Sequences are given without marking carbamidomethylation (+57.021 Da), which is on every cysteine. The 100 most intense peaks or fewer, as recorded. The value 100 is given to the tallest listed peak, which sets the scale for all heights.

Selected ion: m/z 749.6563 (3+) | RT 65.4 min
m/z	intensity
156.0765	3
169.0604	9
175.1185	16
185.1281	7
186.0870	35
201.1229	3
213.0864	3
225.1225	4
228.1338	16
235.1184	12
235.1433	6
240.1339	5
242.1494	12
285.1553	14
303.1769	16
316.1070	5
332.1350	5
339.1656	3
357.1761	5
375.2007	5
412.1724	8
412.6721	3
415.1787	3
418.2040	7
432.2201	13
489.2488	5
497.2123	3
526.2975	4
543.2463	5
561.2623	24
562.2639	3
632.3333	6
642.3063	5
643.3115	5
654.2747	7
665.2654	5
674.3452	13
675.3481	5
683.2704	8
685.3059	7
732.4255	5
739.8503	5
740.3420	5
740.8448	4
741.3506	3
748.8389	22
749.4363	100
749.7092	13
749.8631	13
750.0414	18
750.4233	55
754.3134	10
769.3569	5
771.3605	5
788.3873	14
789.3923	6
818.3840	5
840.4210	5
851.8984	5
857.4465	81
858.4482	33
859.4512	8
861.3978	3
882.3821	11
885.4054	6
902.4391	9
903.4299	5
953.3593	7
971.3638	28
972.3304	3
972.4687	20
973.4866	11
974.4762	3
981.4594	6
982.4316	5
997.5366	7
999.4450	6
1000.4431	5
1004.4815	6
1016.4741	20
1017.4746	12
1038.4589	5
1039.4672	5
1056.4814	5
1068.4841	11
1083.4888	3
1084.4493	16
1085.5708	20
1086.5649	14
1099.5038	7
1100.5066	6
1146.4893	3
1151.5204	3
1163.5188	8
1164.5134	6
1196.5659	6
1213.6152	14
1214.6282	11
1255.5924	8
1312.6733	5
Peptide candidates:
1. HPDFADACGLM(ox)NNNIEEQR (0.99)
Mods: oxidation on M11 | Precursor error: -0.4 ppm | Cleavages seen: 14 of 18 | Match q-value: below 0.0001 | Taxon: Mus musculus | Observed mass: 2245.947 Da
Labelled peaks: 175.12 [y1]; 303.18 [y2]; 432.22 [y3]; 561.26 [y4]; 674.35 [y5]; 788.39 [y6]; 902.44 [y7]; 1016.47 [y8]; 1163.52 [y9]; 235.12 [b2]; 497.21 [b4]; 683.27 [b6]; 754.31 [b7]; 971.36 [b9]; 1084.45 [b10]; 543.25 [y4-H2O]; 771.36 [y6-NH3]; 885.41 [y7-NH3]; 999.45 [y8-NH3]; 1099.50 [y9-CH4SO]; 1146.49 [y9-NH3]; 332.14 [b3-H2O]; 665.27 [b6-H2O]; 953.36 [b9-H2O]; 339.17 [internal NIE-H2O]; 357.18 [internal NIE]; 562.26 [y4 isotope]; 675.35 [y5 isotope]; 789.39 [y6 isotope]; 1000.44 [y8-NH3 isotope]; 1017.47 [y8 isotope]; 1100.51 [y9-CH4SO isotope]; 1164.51 [y9 isotope]

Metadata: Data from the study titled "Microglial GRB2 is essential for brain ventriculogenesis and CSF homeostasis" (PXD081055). Sampled organism(s): Mus musculus. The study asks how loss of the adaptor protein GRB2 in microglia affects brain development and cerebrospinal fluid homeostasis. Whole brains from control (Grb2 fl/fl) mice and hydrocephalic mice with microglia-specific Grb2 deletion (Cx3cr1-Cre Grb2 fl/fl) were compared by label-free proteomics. Sample conditions: material: whole brain; genotype: wild type (Grb2 fl/fl control). The peptides result from digestion with trypsin. For these measurements the instrument was Q Exactive Plus and fragmentation was done by HCD.